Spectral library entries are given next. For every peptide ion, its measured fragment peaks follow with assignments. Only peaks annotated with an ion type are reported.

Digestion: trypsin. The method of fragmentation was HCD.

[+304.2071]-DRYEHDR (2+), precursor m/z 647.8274
110.072   8 "imm(H)"
112.087   6 "imm(R-NH3)"
157.108   3 "y1-H2O"
158.093   5 "y1-NH3"
175.119   100 "y1"
253.093   3 "HD internal"
273.119   3 "y2-NH3"
290.146   5 "y2"
409.194   3 "y3-H2O"
420.242   14 "b1"
427.205   17 "y3"
438.210   10 "y6^2"
503.258   3 "b5^2"
552.259   3 "b6-NH3^2"
556.247   3 "y4"
560.772   23 "b6^2"
576.343   5 "b2"
638.822   40 "precursor-H2O^2"
639.315   50 "precursor-NH3^2"
701.300   11 "y5-H2O"
719.311   8 "y5"
840.452   8 "a4"
851.422   6 "b4-NH3"
857.401   5 "y6-H2O"
858.386   6 "y6-NH3"
868.449   9 "b4"
875.414   4 "y6"
1005.514   3 "b5"
1102.516   5 "b6-H2O"
1103.506   10 "b6-NH3"
1120.534   44 "b6"
Match probability: 99%